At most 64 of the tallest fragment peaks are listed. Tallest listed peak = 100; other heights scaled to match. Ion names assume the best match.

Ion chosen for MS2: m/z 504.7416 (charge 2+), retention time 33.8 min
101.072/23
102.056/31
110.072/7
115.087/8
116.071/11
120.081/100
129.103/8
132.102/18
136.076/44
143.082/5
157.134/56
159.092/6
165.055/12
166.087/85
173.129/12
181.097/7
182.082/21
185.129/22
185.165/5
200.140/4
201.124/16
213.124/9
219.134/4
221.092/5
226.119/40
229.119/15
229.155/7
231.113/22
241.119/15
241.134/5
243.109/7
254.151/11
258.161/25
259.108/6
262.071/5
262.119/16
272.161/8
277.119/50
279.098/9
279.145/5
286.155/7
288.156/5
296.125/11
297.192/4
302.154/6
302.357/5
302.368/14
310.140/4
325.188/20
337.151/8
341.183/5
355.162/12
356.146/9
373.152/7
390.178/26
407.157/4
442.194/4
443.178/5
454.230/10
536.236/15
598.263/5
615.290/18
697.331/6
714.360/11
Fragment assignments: 166.087: y_1 +F; 262.119: b_2 +FN; 390.178: b_3 +Q; 615.290: b_5 +PQ; 714.360: b_6 +V; 277.119: y_2-H2O; 373.152: b_3-NH3; 598.263: b_5-NH3; 697.331: b_6-NH3; 325.188: int PQV; 454.230: int PQVE; 101.072: immonium Q; 102.056: immonium E; 120.081: immonium F
Candidate peptides:
1. FNQPQVEF, 0.90
Modified residues: none | Formula: C47H65N11O14 | Calculated mass: 1007.4712 Da | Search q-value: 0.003 | Neutral mass: 1007.469 Da | Specificity: one end was not made by the enzyme

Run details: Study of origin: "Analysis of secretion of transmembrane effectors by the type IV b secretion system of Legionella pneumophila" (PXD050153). The sample is from Legionella pneumophila. The proteins underwent trypsin digestion. The mass spectrometer used was Q Exactive, with HCD as the fragmentation method.